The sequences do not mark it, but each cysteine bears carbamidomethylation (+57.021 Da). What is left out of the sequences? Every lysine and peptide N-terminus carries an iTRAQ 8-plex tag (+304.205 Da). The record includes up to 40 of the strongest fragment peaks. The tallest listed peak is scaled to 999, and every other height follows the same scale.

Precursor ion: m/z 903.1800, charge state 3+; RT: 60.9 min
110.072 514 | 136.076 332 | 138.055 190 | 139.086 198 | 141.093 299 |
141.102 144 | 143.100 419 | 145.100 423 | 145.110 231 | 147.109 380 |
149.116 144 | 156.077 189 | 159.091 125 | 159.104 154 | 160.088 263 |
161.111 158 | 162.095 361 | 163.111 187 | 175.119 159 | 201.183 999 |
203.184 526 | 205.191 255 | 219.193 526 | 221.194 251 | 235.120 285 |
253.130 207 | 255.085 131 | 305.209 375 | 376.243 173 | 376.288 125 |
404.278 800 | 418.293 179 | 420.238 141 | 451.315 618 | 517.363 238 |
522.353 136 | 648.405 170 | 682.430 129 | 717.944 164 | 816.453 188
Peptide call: VIMIVTDGRPQDSVAEVAAK, probability 90%
Chemical formula: C104[13C]14H203N31[15N]2O36S | Mass error: -0.7 ppm | Intensity explained: 23% | Backbone bonds with an ion: 6 of 19 | Protein match: Matrilin-2 (MATN2, O00339) | Neutral mass: 2706.518 Da
Assigned peaks:
451.315 y1
522.353 y2
816.453 y13++
404.278 b1
517.363 b2
648.405 b3
376.288 a1
305.209 intact tag

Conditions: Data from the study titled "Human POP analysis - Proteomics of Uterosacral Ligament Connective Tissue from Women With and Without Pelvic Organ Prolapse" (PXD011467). The sample originates from Homo sapiens. Experimental condition: material: uterosacral ligament connective tissue. The proteins underwent trypsin digestion. Note that the instrument was Q Exactive.